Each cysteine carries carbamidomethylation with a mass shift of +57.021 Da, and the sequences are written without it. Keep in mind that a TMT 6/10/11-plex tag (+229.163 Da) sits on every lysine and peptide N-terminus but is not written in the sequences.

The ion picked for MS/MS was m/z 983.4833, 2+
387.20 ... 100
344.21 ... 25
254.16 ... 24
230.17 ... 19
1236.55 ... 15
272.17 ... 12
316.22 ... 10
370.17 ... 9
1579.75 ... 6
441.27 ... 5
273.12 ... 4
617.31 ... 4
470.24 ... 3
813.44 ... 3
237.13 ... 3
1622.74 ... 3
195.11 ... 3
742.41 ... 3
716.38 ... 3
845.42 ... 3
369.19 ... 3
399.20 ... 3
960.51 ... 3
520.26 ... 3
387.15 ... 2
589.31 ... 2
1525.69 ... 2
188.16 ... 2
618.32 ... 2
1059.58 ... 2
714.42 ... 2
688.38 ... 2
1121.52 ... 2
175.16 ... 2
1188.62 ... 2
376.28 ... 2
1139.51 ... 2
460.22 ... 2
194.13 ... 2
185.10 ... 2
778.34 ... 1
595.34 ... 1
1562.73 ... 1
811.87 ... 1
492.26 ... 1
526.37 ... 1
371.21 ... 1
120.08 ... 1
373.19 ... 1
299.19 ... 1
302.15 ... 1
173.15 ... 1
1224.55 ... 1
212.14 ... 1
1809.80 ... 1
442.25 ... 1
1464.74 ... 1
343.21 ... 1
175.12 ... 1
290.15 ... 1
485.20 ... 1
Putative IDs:
- NPPGFAFVEFEDPRD (prob. 0.99)
Calculated monoisotopic mass: 1964.9471 Da
Precursor error: +2.5 ppm
Observed mass: 1964.952 Da
Specificity: one end was not made by the enzyme
Residues the ladder does not order: P3-G4, F10-E11, R14-D15
Fragment ions: 120.08 (Imm-F) | 195.11 (internal PP) | 230.17 (whole tag) | 254.16 (internal PR) | 273.12 (y2-NH3) | 290.15 (y2) | 302.15 (internal PGF) | 316.22 (a1) | 344.21 (b1) | 369.19 (y3-H2O) | 370.17 (y3-NH3) | 373.19 (internal PGFA) | 387.20 (y3) | 399.20 (internal PPGF) | 441.27 (b2) | 470.24 (internal PPGFA) | 485.20 (y4-NH3) | 520.26 (internal PGFAF) | 595.34 (b4) | 617.31 (internal PPGFAF) | 714.42 (a5) | 742.41 (b5) | 778.34 (y6) | 811.87 (y14²⁺) | 813.44 (b6) | 960.51 (b7) | 1059.58 (b8) | 1188.62 (b9) | 1224.55 (y10) | 1464.74 (b11) | 1525.69 (y13) | 1562.73 (b12-NH3) | 1579.75 (b12) | 1622.74 (y14)

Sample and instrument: The study's record names Homo sapiens and Mus musculus. Conditions of this sample: method: TMT isobaric labelling, high pH reversed-phase fractionation, nanoLC-MS/MS DDA; fraction: fraction 11. The digestion used trypsin. Fragmentation was carried out by HCD.